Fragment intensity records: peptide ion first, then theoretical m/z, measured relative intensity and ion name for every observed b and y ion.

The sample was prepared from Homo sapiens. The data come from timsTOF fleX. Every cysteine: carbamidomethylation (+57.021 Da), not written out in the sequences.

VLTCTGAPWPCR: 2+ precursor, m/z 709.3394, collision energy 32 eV
[432.202,42.1] <y3+>
[474.238,100.0] <b4+>
[618.282,71.9] <y4+>
[632.307,89.5] <b6+>
[703.344,79.0] <b7+>
[715.334,54.4] <y5+>
[843.393,40.4] <y7+>
[944.441,15.8] <y8+>
[1104.471,43.8] <y9+>

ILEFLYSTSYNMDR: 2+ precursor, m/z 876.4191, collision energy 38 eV
[290.146,85.4] <y2+>
[356.218,98.7] <b3+>
[421.186,61.3] <y3+>
[503.286,97.3] <b4+>
[535.229,100.0] <y4+>
[616.370,93.3] <b5+>
[698.293,57.3] <y5+>
[779.434,76.0] <b6+>
[785.325,88.0] <y6+>
[866.466,97.3] <b7+>
[886.372,17.3] <y7+>
[973.404,74.7] <y8+>
[1054.546,12.0] <b9+>
[1136.468,29.3] <y9+>
[1249.552,70.7] <y10+>
[1396.620,56.0] <y11+>
[1525.663,45.3] <y12+>

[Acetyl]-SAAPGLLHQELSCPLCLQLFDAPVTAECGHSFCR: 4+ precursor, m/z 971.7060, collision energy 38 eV
[272.124,63.5] <b3+>
[482.218,7.7] <y3+>
[523.767,44.9] <b10++>
[539.282,44.9] <b6+>
[569.250,28.2] <y4+>
[580.309,35.9] <b11++>
[623.825,28.9] <b12++>
[652.366,32.7] <b7+>
[662.282,41.0] <y11++>
[706.309,30.1] <y5+>
[710.808,53.2] <y12++>
[752.367,65.4] <b14++>
[763.330,19.9] <y6+>
[789.425,48.1] <b8+>
[803.840,100.0] <y14++>
[808.909,46.8] <b15++>
[877.375,39.1] <y15++>
[888.924,56.4] <b16++>
[917.484,21.8] <b9+>
[923.361,30.1] <y7+>
[933.917,64.1] <y16++>
[997.946,46.8] <y17++>
[1009.495,22.4] <b18++>
[1046.526,25.6] <b10+>
[1052.404,16.0] <y8+>
[1054.488,35.9] <y18++>
[1066.037,35.9] <b19++>
[1123.441,35.9] <y9+>
[1134.503,39.7] <y19++>
[1159.611,6.4] <b11+>
[1191.045,35.3] <y20++>
[1224.488,26.3] <y10+>
[1239.572,17.3] <y21++>
[1246.643,36.5] <b12+>
[1323.557,11.5] <y11+>
[1363.103,54.5] <y23++>
[1406.673,23.7] <b13+>
[1420.610,12.2] <y12+>
[1491.647,5.8] <y13+>
[1616.810,5.8] <b15+>